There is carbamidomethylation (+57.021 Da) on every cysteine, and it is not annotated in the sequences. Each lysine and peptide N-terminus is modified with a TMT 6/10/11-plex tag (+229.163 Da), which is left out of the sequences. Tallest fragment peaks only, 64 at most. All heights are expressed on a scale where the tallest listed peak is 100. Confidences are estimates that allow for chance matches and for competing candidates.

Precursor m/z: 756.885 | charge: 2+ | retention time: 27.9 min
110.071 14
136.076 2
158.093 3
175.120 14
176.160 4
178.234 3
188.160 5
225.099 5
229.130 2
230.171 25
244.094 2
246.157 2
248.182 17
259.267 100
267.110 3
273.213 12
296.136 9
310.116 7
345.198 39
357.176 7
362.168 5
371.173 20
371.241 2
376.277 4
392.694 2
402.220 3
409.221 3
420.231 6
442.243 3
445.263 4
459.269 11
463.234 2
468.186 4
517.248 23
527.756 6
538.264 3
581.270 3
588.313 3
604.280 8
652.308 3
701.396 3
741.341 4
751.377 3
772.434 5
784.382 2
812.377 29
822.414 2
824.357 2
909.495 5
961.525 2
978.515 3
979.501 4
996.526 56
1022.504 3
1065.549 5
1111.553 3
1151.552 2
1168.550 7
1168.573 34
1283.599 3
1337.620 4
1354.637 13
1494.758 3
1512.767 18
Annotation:
* 175.120 = y1
* 246.157 = y2
* 459.269 = y4
* 588.313 = y5
* 701.396 = y6
* 772.434 = y7
* 909.495 = y8
* 996.526 = y9
* 1111.553 = y10
* 1168.573 = y11
* 345.198 = b1
* 402.220 = b2
* 517.248 = b3
* 604.280 = b4
* 741.341 = b5
* 812.377 = b6
* 463.234 = b7++
* 527.756 = b8++
* 1168.550 = b9
* 158.093 = y1-NH3
* 229.130 = y2-NH3
* 442.243 = y4-NH3
* 978.515 = y9-H2O
* 979.501 = y9-NH3
* 1151.552 = y11-NH3
* 784.382 = a6
* 1512.767 = precursor
* 225.099 = int(SH)
* 244.094 = int(EN)
* 296.136 = int(SHA)
* 357.176 = int(IEN)
* 409.221 = int(SHAI)
* 110.071 = Imm-H
* 230.171 = tag ion
Suggested sequence: N[Deamidated]GN[Deamidated]SHAIENVAR [99%]
PTMs: deamidation on N1 and deamidation on N3
Calculated monoisotopic mass: 1511.7531 Da
Bonds covered: 11 of 11
Species: Bacillus subtilis
Order not fixed by the main ion series: none

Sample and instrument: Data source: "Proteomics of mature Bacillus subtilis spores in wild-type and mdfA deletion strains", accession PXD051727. The sample comes from Bacillus subtilis PY79. Sample conditions: strain: PY79; material: mature spores; extract: high pH reversed-phase peptide fraction; fraction: 1. Digestion: trypsin. The experiment used Orbitrap Fusion as its mass spectrometer.